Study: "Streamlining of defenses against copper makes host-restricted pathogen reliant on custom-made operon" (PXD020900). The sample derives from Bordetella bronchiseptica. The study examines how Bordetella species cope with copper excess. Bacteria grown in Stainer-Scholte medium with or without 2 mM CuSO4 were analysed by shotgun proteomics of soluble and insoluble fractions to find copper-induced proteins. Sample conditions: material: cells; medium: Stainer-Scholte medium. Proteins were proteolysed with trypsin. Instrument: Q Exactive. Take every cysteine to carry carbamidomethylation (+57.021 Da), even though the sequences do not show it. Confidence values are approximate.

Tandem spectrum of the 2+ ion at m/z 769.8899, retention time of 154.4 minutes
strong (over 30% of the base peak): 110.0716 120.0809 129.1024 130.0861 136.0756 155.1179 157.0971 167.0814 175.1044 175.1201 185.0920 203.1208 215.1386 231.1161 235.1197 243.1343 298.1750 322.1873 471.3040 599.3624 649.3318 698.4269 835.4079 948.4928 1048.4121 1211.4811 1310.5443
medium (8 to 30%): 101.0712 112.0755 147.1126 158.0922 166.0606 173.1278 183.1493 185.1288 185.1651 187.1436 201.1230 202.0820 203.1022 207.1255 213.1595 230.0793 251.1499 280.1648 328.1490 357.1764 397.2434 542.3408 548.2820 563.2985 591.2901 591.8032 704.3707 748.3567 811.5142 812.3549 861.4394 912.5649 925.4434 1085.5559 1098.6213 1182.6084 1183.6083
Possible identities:
#1 LENPHLWTPEFR (almost certain, 99%)
Modifications: none | Elemental formula: C72H103N19O19 | Theoretical neutral mass: 1537.7678 Da | Intensity explained: 31% | Bond coverage: 9 of 11 | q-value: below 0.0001 | Protein's organism: Bordetella bronchiseptica
Peak labels: 110.0716: imm H, 120.0809: imm F, 158.0922: y1-NH3, 175.1201: y1, 215.1386: a2, 243.1343: b2, 322.1873: y2, 328.1490: int. TPE, 357.1764: b3, 548.2820: y4, 591.2901: b5, 591.8032: y9^2, 649.3318: y5, 704.3707: b6, 835.4079: y6, 948.4928: y7, 1085.5559: y8, 1182.6084: y9, 1183.6083: y9+i
Further peaks fit a co-eluting peptide: TTPSIVAYM(ox)DDGETLVGAPAKR/3 at m/z 770.05, with 203.1022: b2, 471.3040: y4, 542.3408: y5, 599.3624: y6, 698.4269: y7, 811.5142: y8, 912.5649: y9, 1098.6213: y11